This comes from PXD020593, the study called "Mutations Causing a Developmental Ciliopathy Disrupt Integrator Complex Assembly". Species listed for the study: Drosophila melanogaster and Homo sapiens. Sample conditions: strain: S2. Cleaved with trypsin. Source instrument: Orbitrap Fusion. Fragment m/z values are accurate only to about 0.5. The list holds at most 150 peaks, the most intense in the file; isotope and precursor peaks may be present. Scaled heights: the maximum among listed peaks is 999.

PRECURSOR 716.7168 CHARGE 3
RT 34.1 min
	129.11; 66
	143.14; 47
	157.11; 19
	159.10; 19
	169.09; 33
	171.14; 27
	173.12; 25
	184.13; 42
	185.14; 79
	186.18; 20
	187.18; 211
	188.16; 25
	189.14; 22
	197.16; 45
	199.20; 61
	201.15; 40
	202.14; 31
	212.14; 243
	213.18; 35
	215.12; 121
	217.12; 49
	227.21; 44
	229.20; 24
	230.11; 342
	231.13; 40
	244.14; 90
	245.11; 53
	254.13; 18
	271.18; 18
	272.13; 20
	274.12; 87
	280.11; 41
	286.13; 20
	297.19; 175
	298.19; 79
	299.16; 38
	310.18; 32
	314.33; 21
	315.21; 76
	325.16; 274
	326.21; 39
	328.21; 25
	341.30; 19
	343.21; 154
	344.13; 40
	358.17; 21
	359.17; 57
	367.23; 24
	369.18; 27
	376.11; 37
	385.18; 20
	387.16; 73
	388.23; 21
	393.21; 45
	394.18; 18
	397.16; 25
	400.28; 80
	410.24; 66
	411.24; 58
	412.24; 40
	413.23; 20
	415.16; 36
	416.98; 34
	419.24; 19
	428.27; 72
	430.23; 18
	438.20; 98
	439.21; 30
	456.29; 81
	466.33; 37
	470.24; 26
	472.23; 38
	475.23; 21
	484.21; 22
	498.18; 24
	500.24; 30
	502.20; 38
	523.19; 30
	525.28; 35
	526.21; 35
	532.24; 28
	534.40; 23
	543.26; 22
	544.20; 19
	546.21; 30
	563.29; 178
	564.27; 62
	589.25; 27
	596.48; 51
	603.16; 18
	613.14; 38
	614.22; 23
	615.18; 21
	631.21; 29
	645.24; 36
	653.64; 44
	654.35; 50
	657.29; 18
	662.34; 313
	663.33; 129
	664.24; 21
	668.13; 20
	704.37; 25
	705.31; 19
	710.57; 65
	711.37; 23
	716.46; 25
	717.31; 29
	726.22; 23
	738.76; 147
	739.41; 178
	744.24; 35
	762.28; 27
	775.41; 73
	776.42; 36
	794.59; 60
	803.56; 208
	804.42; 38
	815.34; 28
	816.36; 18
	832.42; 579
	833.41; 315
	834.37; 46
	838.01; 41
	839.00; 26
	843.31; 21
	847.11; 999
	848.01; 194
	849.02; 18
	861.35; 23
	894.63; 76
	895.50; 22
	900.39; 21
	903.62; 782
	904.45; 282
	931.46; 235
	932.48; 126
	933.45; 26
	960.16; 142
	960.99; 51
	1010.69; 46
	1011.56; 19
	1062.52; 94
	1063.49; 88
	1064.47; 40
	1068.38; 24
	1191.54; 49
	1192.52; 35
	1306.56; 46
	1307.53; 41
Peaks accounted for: 244.14 (y2 +PK) | 400.28 (y3 +R) | 563.29 (y4 +Y) | 662.34 (y5 +V) | 775.41 (y6 +I) | 832.42 (y7 +G) | 931.46 (y8 +V) | 1062.52 (y9 +M) | 1191.54 (y10 +E) | 1306.56 (y11 +D) | 738.76 (y13++ +GI) | 803.56 (y14++ +E) | 847.11 (y15++ +S) | 903.62 (y16++ +L) | 960.16 (y17++ +L) | 230.11 (b3 +GAT) | 343.21 (b4 +L) | 456.29 (b5 +L) | 543.26 (b6 +S) | 212.14 (b3-H2O) | 325.16 (b4-H2O) | 438.20 (b5-H2O) | 525.28 (b6-H2O) | 439.21 (b5-H2O iso1) | 564.27 (y4 iso1) | 663.33 (y5 iso1) | 776.42 (y6 iso1) | 833.41 (y7 iso1) | 932.48 (y8 iso1) | 1192.52 (y10 iso1) | 1307.53 (y11 iso1)
Candidates, best first:
- GATLLSEGIDEMVGIVYRPK (99%)
Modified residues: none | Error: -0.5 ppm | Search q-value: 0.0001 | Protein: U5 small nuclear ribonucleoprotein 200 kDa helicase (Brr2, Q9VUV9) | Residues: 86-105 | Neutral mass: 2147.129 Da